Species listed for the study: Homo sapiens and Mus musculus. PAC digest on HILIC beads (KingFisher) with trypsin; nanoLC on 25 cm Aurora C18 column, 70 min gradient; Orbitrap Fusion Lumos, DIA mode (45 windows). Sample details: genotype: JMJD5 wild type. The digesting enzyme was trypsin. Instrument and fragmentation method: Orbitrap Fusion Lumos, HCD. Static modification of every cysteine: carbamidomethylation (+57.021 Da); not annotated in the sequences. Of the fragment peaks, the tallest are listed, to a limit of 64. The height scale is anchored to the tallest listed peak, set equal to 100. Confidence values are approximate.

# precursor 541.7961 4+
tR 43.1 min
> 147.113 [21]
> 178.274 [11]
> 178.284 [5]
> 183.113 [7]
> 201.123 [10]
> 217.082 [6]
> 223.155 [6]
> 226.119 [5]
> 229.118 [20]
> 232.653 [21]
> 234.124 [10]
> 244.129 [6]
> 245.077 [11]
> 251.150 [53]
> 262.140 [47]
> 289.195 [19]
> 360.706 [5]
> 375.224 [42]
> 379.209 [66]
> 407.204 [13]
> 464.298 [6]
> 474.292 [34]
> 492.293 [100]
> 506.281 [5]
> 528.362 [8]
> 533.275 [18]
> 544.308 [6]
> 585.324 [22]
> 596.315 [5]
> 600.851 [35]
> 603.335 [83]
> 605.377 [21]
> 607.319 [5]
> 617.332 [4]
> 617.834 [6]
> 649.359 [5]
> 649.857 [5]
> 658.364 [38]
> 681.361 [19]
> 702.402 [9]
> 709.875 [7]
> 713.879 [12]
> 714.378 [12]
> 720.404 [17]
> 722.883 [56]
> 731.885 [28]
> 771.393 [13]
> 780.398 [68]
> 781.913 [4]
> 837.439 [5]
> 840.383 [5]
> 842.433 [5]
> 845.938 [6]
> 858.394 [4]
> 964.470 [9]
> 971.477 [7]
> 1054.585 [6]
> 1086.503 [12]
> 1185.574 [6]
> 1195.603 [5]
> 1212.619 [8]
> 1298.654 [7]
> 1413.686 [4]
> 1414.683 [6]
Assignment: LHQLLDEDLRQTVEVLDK (confidence 0.99)
Elemental formula: C94H158N26O32 | Calculated mass: 2163.1535 Da | Precursor error: +0.8 ppm | Intensity explained: 81% | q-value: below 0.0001 | Precursor neutral mass: 2163.155 Da | Order taken from the database: L1-H2
Fragment annotation:
* 147.113 = y1
* 262.140 = y2
* 375.224 = y3
* 474.292 = y4
* 603.335 = y5
* 702.402 = y6
* 544.308 = y9++
* 600.851 = y10++
* 658.364 = y11++
* 722.883 = y12++
* 780.398 = y13++
* 251.150 = b2
* 379.209 = b3
* 492.293 = b4
* 605.377 = b5
* 720.404 = b6
* 360.706 = b6++
* 964.470 = b8
* 617.332 = b10++
* 681.361 = b11++
* 731.885 = b12++
* 845.938 = b14++
* 244.129 = y2-H2O
* 585.324 = y5-H2O
* 649.359 = y11-H2O++
* 649.857 = y11-NH3++
* 713.879 = y12-H2O++
* 714.378 = y12-NH3++
* 771.393 = y13-H2O++
* 223.155 = a2
* 464.298 = a4
* 183.113 = int TV-H2O
* 201.123 = int TV
* 217.082 = int DE-CO
* 229.118 = int LD
* 245.077 = int DE
* 617.834 = b10++ 13C